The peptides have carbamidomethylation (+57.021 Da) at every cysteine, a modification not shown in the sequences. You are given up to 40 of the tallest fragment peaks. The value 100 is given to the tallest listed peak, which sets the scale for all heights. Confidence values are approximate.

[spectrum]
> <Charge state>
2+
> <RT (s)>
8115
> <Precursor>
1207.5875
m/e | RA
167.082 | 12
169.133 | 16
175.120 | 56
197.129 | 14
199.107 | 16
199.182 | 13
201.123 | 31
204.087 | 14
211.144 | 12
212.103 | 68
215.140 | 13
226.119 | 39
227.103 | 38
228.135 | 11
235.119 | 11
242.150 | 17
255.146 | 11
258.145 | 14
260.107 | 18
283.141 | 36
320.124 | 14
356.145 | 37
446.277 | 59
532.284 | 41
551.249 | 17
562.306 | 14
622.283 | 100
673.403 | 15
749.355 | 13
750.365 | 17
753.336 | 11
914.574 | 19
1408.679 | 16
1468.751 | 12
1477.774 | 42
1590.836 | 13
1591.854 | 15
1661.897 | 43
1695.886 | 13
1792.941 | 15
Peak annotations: y1 +R (175.120), y6 (673.403), y8 +KL (914.574), y13 (1477.774), y15 +AI (1661.897), y16 +M (1792.941), b5 (551.249), b6 +A (622.283), int PNA (283.141)
Leading candidate: [Gln->pyro-Glu]-QDLPNAMAISEMTDKLGLQSLR
Chance of being right: 90%
Elemental formula: C102H172N28O35S2; Monoisotopic mass: 2413.1981 Da; Precursor error: -15.6 ppm; Matched intensity: 35%; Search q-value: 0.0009

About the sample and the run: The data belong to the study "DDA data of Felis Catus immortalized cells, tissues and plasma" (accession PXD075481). Sample organism: Felis catus. Sample conditions: material: brain tissue; health: healthy. Enzymatic digestion was performed using trypsin. Peptides were fragmented with HCD and the spectra were recorded on Q Exactive HF.